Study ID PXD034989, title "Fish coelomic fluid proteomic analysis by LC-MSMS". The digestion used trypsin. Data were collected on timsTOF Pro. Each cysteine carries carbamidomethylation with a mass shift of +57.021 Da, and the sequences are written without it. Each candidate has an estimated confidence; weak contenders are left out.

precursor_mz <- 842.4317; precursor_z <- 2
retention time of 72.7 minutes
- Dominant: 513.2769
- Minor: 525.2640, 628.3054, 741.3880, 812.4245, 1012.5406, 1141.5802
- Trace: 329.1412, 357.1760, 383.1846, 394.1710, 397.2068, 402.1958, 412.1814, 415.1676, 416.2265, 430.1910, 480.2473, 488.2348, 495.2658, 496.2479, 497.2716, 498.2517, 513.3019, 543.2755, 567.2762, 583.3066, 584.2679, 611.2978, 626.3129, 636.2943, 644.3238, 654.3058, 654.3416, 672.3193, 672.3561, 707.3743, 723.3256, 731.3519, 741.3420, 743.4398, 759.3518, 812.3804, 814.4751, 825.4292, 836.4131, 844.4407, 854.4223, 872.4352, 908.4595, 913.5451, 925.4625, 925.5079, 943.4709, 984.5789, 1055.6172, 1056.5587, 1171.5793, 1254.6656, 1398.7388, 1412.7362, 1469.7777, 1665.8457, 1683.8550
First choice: DGVGTIESIALDPPSGR (confidence 99%)
Mass error: +0.8 ppm
Bond coverage: 11 of 16
Residues the ladder does not order: D1-V3, P14-R17
Peak identities:
ion	m/z
b4	329.1412
ALDP internal	397.2068
a5	402.1958
b5-H2O	412.1814
y4	416.2265
b5	430.1910
y5-H2O	495.2658
y5-NH3	496.2479
y5	513.2769
b6-H2O	525.2640
b6	543.2755
y6	628.3054
a7	644.3238
b7-H2O	654.3058
b7	672.3193
a8	731.3519
b8-H2O	741.3420
y7	741.3880
b8	759.3518
y8	812.4245
a9	844.4407
b9-H2O	854.4223
b9	872.4352
b10-H2O	925.4625
y9	925.5079
b10	943.4709
y10	1012.5406
b11	1056.5587
y11	1141.5802
b12	1171.5793
y12	1254.6656
y14	1412.7362
p	1683.8550
Probably mixed in: ITAPDMAAVAGAANVAIK [z=2] - b5 498.2517, y8 743.4398, y9 814.4751, y10 913.5451, y11 984.5789, y12 1055.6172, y15 1398.7388, y16 1469.7777